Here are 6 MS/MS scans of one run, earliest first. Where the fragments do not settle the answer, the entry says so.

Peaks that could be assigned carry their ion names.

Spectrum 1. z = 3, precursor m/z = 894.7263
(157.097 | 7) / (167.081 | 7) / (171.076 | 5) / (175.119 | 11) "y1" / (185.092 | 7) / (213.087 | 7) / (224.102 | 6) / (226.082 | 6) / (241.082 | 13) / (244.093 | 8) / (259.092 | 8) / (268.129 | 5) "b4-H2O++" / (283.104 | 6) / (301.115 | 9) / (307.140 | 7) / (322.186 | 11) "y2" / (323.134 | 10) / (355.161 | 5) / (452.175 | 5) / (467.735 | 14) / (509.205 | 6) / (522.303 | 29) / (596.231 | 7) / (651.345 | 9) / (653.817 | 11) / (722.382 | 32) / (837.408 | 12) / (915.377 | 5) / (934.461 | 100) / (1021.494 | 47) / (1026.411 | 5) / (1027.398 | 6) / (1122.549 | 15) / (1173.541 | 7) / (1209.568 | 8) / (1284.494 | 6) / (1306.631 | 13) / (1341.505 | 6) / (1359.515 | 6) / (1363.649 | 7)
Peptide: HVRC[Carbamidomethyl]EC[Carbamidomethyl]RHSPGRQ[Deamidated]SPDMPGDFR (40%); HVRC[Carbamidomethyl]EC[Carbamidomethyl]RHSPGRQSPDMPGDFR via the M+1 peak (20%)
The 1 Da shift has two readings: isotope or deamidation.

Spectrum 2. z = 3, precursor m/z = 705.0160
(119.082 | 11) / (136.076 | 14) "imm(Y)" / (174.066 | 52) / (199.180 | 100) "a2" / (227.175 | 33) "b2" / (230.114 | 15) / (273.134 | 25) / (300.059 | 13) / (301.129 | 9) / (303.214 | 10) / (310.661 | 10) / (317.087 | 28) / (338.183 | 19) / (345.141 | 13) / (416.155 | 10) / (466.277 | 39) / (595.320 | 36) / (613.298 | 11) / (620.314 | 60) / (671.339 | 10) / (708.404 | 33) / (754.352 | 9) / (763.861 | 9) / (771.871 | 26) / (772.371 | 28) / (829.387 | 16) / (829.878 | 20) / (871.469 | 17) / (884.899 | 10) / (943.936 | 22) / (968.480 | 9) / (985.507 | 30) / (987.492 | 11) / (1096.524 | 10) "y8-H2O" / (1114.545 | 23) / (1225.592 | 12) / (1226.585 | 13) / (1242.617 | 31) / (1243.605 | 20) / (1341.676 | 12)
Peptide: LLTQEWVQENYLEYRQ via the M+1 peak (40%); LLTQ[Deamidated]EWVQENYLEYRQ (10%)
The 1 Da shift has two readings: isotope or deamidation.

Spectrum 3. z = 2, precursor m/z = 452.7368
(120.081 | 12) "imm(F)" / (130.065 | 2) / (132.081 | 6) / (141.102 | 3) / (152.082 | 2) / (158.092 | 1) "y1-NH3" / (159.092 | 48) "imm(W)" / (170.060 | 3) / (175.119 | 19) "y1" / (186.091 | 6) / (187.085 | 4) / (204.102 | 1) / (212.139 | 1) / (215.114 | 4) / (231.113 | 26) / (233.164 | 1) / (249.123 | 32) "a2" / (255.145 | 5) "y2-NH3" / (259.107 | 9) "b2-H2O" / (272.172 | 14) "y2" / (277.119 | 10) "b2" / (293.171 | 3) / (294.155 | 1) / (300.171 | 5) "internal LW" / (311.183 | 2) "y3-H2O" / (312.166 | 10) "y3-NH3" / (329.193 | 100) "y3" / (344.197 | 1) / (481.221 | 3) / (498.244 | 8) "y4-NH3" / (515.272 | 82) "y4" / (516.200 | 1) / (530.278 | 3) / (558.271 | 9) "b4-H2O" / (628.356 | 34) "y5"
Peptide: Q[Deamidated]FLWGPR (99%)

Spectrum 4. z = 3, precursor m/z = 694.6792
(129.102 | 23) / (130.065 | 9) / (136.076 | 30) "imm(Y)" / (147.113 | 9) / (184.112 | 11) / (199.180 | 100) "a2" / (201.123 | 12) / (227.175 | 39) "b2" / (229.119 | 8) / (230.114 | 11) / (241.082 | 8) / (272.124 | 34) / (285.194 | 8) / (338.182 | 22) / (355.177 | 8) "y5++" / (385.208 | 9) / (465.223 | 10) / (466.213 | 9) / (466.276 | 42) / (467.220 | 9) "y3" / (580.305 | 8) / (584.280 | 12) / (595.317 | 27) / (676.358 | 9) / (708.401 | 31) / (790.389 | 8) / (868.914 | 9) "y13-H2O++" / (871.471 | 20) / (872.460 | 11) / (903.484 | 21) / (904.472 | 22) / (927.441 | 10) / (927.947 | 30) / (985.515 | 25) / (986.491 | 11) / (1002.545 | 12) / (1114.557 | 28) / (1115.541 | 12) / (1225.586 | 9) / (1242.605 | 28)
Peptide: LLTQHFVQENYLEYRQ[Deamidated] (55%)

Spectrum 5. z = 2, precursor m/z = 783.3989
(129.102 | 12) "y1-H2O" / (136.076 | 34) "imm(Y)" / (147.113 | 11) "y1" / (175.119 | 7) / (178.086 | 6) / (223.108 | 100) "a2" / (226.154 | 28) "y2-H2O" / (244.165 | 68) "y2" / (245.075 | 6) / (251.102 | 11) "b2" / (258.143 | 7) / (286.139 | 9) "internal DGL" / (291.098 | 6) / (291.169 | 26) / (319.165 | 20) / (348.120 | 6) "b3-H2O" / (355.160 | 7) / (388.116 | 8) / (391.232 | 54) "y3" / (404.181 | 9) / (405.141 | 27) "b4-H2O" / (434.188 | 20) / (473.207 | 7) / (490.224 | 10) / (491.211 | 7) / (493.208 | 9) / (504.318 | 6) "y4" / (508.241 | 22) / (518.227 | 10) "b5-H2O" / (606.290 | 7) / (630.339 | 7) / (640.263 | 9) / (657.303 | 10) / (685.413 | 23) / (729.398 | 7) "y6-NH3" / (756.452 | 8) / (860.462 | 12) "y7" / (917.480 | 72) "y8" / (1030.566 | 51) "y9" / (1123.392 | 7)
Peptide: SYDGLLGNNQIFPK (99%)

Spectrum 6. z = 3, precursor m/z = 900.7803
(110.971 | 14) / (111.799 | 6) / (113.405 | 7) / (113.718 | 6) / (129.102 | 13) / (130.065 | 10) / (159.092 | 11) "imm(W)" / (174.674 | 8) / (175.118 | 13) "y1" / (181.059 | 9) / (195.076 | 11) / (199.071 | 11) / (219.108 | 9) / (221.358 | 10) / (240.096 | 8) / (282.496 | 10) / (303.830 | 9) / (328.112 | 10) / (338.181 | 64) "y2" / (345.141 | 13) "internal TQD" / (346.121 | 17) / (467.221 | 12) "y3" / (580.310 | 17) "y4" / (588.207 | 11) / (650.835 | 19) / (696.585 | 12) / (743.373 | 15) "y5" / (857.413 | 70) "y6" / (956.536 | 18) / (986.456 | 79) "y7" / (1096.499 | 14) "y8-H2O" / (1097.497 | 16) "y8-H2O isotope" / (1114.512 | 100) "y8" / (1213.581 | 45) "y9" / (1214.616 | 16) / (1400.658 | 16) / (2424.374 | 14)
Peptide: YGEPRKLLTQDWVQENYLEYR (90%)

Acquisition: Origin (species): Homo sapiens. Spectra were acquired by HCD fragmentation.